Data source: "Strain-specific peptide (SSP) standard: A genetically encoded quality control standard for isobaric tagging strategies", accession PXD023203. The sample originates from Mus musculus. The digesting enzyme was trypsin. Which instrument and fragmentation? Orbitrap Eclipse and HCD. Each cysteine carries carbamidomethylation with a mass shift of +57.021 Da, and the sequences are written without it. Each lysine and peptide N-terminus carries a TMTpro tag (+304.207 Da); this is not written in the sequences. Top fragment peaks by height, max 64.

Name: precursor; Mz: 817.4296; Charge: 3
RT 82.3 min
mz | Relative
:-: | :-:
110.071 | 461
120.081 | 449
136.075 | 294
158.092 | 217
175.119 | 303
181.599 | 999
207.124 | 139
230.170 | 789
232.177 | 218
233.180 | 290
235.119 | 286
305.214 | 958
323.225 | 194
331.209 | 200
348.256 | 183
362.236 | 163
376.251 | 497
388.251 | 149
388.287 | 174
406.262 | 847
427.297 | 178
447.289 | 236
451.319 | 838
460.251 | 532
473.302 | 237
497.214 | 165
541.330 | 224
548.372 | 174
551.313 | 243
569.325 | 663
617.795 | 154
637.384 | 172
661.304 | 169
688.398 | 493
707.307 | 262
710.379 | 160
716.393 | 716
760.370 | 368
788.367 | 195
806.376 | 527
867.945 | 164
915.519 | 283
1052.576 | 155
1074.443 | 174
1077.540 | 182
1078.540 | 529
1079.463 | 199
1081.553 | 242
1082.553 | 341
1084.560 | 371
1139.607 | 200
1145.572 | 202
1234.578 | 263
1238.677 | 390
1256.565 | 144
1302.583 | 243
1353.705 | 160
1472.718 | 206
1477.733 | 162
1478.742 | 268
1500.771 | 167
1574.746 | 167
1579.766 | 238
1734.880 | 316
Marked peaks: nothing assigned
Suggested sequence: none found